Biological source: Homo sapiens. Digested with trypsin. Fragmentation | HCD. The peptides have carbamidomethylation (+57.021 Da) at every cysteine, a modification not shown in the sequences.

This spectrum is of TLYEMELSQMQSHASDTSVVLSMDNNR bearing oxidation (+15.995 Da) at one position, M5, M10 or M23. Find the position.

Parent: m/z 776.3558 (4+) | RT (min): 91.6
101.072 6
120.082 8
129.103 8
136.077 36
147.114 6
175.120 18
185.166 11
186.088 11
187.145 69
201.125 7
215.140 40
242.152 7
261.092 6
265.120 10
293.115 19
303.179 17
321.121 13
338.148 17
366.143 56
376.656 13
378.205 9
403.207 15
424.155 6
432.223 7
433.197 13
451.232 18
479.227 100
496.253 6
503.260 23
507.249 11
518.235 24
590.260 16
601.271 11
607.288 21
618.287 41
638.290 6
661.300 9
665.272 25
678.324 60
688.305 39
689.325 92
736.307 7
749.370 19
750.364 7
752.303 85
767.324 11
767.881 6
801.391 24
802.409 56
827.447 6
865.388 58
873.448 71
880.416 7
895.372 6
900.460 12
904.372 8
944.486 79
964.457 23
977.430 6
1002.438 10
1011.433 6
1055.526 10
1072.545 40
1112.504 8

Localization to M23 is in line with y5 at 665.272, y6 at 752.303 and y7 at 865.388; localization to M10 is not. The evidence from y5 at 665.272, y6 at 752.303 and y7 at 865.388 fits M23 and not M5. The site is M23: TLYEMELSQMQSHASDTSVVLSM(ox)DNNR.

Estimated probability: 0.99
Peak annotations:
  175.12 y1 +R
  403.21 y3 +NN
  518.24 y4 +D
  665.27 y5 +M(ox)
  752.30 y6 +S
  376.66 y6^2
  865.39 y7 +L
  433.20 y7^2
  964.46 y8 +V
  215.14 b2 +TL
  378.21 b3 +Y
  507.25 b4 +E
  638.29 b5 +M
  880.42 b7 +EL
  601.27 y5-64
  688.31 y6-64
  801.39 y7-64
  900.46 y8-64
  1011.43 b18-18^2
  187.15 a2
  424.16 YEM internal
  101.07 imm Q
  136.08 imm Y